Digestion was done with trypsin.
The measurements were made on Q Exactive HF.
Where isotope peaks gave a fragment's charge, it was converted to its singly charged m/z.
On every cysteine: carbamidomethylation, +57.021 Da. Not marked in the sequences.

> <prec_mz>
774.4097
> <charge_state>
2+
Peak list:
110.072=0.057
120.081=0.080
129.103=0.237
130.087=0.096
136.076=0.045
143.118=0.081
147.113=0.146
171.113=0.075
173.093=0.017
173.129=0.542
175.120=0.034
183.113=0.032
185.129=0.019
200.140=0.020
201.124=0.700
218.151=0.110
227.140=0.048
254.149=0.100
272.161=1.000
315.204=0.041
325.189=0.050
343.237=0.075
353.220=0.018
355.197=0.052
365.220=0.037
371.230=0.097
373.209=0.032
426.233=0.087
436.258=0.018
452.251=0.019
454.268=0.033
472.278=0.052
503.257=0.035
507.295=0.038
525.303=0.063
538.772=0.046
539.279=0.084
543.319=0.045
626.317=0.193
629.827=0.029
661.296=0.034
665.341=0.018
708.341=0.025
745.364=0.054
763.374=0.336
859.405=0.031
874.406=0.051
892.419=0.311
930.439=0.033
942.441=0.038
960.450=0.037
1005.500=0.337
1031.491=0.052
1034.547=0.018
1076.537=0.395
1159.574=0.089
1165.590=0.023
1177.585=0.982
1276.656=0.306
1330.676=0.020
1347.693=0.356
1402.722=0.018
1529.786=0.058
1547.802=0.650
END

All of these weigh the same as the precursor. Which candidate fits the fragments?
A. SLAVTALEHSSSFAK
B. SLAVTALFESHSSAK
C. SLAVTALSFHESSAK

It is A, SLAVTALEHSSSFAK. Matched ions (b and y): 21 for A, 16 for B and 16 for C.

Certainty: secure
Peak assignments: imm(H) at 110.072 | imm(F) at 120.081 | y1-H2O at 129.103 | y1-NH3 at 130.087 | AV-CO internal at 143.118 | y1 at 147.113 | AV internal at 171.113 | TA internal at 173.093 | a2 at 173.129 | b2-H2O at 183.113 | LA internal at 185.129 | y2-H2O at 200.140 | b2 at 201.124 | y2 at 218.151 | b3-H2O at 254.149 | b3 at 272.161 | a4 at 343.237 | b4-H2O at 353.220 | y3 at 365.220 | b4 at 371.230 | y4 at 452.251 | b5-H2O at 454.268 | b5 at 472.278 | y9++ at 503.257 | b6-H2O at 525.303 | y10++ at 538.772 | y5 at 539.279 | b6 at 543.319 | y6 at 626.317 | y12-H2O++ at 629.827 | y13-H2O++ at 665.341 | y7-H2O at 745.364 | y7 at 763.374 | y8-H2O at 874.406 | y8 at 892.419 | y9 at 1005.500 | y10 at 1076.537 | y11-H2O at 1159.574 | b12-H2O at 1165.590 | y11 at 1177.585 | y12 at 1276.656 | b13 at 1330.676 | y13 at 1347.693 | precursor at 1547.802